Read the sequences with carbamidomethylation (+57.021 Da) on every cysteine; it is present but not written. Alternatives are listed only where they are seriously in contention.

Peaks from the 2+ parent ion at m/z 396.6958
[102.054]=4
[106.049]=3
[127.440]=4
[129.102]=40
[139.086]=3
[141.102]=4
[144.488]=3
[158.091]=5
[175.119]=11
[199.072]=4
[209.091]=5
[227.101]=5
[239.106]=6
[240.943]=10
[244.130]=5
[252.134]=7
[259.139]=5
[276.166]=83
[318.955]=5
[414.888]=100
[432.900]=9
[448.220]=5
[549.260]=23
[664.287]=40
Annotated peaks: y2 = 276.17 | y6 = 664.29 | y5 = 549.26 | y1 = 175.12 | y4 = 448.22 | y2-NH3 = 259.14 | b2-NH3 = 227.10 | b2 = 244.13 | y1-NH3 = 158.09
Candidates, best first:
  KDTGDTR (0.99)
Formula: C30H53N11O14
Calculated mass: 791.3773 Da
Precursor mass error: -0.4 ppm
Intensity explained: 47%
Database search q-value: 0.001

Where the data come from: For digestion, trypsin was used. Measured on Orbitrap Fusion Lumos.